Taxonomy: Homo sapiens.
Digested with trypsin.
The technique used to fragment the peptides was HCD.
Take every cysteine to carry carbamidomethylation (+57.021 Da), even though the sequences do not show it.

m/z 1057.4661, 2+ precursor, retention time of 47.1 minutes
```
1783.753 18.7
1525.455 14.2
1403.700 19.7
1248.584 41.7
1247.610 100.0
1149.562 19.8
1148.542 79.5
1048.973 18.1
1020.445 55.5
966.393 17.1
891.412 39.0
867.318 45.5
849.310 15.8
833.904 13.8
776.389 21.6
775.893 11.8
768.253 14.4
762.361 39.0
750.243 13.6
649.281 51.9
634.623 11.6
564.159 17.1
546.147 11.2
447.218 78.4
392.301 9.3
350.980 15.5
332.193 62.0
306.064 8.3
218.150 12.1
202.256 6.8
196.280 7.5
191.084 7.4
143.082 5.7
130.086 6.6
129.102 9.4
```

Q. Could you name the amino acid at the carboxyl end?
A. K (lysine).

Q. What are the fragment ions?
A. y1-H2O = 129.102, y1-NH3 = 130.086, a2 = 191.084, y2 = 218.150, y3 = 332.193, y4 = 447.218, b5-H2O = 546.147, b5 = 564.159, y6 = 649.281, b7-H2O = 750.243, y7 = 762.361, b7 = 768.253, y14(2+) = 775.893, y14(2+) isotope = 776.389, b8-H2O = 849.310, b8 = 867.318, y8 = 891.412, b9 = 966.393, y9 = 1020.445, y10 = 1148.542, y11 = 1247.610, y13 = 1403.700

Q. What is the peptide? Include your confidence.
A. SMDDDFGVVKEEISDDNAK [almost certain]